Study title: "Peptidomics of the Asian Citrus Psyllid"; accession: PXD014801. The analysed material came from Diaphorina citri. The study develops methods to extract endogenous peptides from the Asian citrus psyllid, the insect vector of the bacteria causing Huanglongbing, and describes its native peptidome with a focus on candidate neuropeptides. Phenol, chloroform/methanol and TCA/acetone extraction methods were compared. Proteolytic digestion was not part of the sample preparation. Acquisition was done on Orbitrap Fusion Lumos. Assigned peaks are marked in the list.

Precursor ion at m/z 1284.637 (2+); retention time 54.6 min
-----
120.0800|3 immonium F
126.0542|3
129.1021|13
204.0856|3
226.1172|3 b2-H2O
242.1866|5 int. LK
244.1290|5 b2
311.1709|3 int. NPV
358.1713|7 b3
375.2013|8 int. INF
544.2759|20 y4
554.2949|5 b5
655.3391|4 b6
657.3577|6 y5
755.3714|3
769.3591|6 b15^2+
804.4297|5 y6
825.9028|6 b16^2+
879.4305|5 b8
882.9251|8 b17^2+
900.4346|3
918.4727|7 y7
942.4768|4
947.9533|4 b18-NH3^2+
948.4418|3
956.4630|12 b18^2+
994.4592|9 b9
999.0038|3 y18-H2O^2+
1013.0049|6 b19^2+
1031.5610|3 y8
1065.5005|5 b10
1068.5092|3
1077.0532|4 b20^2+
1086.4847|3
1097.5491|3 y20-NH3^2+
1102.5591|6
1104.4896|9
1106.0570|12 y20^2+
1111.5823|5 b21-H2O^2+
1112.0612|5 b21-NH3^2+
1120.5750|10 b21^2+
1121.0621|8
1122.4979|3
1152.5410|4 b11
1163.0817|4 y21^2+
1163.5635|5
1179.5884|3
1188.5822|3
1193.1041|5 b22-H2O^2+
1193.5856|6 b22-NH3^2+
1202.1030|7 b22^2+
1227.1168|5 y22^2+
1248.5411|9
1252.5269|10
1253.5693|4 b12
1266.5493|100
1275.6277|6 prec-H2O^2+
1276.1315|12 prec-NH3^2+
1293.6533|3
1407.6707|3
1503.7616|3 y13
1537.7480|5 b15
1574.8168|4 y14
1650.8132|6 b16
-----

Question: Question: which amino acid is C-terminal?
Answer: Phenylalanine (F)

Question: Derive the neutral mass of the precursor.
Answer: A neutral mass of 2567.259 Da follows from (m/z − 1.00728) × 2.

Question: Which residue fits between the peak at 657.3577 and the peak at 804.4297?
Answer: Between the peaks lies a gap of 147.0720, matching phenylalanine (F), for which the residue mass is 147.0684.

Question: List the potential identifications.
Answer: DKNPVTSHDASTNGLINFLKSYF (prob. 0.99)

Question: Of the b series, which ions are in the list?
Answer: b2, b3, b5, b6, b8, b9, b10, b11, b12, b15, b16, b17, b18, b19, b20, b21 and b22.

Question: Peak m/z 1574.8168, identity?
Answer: The ion y14 accounts for m/z 1574.8168: the last 14 residues (ASTNGLINFLKSYF), charge 1+.